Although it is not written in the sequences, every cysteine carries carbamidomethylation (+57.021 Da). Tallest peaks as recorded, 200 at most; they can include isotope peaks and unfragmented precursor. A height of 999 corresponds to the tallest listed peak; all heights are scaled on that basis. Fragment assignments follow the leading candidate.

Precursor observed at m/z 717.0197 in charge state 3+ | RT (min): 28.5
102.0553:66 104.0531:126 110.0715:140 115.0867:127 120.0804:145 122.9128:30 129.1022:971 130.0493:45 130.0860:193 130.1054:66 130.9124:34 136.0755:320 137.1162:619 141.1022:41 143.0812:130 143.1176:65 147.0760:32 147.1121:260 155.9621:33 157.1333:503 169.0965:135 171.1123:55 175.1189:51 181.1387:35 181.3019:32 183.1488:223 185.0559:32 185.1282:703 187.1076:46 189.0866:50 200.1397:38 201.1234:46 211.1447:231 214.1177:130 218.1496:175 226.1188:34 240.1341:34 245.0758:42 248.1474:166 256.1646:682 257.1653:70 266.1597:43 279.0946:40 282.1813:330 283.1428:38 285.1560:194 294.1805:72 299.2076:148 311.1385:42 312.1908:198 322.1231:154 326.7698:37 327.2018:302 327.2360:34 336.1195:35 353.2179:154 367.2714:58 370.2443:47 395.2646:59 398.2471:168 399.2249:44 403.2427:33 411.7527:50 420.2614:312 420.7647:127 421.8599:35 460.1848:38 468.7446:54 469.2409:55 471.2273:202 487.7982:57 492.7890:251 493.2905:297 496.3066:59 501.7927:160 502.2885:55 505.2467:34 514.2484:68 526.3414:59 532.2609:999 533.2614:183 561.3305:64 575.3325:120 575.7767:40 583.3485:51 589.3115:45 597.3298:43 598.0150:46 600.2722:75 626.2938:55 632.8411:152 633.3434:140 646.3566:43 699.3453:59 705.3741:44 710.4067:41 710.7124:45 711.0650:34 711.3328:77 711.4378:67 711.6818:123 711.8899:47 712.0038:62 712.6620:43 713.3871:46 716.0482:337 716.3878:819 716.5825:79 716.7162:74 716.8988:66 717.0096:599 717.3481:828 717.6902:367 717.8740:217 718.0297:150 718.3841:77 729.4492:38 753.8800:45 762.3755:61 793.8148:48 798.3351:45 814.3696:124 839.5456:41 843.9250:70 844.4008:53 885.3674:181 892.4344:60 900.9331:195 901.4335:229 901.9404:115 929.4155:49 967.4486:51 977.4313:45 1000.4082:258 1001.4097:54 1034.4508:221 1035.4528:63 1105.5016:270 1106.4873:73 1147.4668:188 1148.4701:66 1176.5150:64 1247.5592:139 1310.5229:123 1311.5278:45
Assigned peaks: 129.1022 = y1-H2O | 136.0755 = imm Y | 420.2614 = b7++ | 493.2905 = b8-NH3++ | 147.1121 = y1 | 1000.4082 = y9 | 492.7890 = b8-H2O++ | 901.4335 = b15++ iso1 | 900.9331 = b15++ | 130.0860 = y1-NH3 | 1147.4668 = y10 | 885.3674 = y8 | 218.1496 = y2 | 398.2471 = b3 | 501.7927 = b8++ | 632.8411 = b10++ | 120.0804 = imm F | 633.3434 = b10++ iso1 | 420.7647 = b7++ iso1 | 104.0531 = imm M | 1310.5229 = y11 | 575.3325 = b9++ | 901.9404 = b15++ iso2 | 711.3328 = precursor-NH3+++ | 843.9250 = b14++ | 711.4378 = b6 | 130.1054 = y1-H2O iso1 | 1148.4701 = y10 iso1 | 762.3755 = b13++ | 892.4344 = b15-NH3++ | 526.3414 = b4 | 626.2938 = y5 | 1001.4097 = y9 iso1 | 411.7527 = b7-NH3++ | 370.2443 = internal-LQK | 201.1234 = y2-NH3 | 1311.5278 = y11 iso1 | 798.3351 = y7 | 753.8800 = b13-NH3++ | 200.1397 = y2-H2O | 336.1195 = internal-GDY
Proposed peptides:
1. RLQKGQKYFDSGDYNMAK | 0.99
Modified residues: none; Chemical formula: C94H145N27O29S; Theoretical neutral mass: 2148.0422 Da; Precursor error: -2.3 ppm; Backbone bonds with an ion: 13 of 17; Precursor neutral mass: 2148.037 Da; Order taken from the database: R1-Q3, G5-Q6, G12-D13

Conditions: Sample source (organism): Homo sapiens. The peptides come from proteins digested with trypsin. Acquired with HCD fragmentation.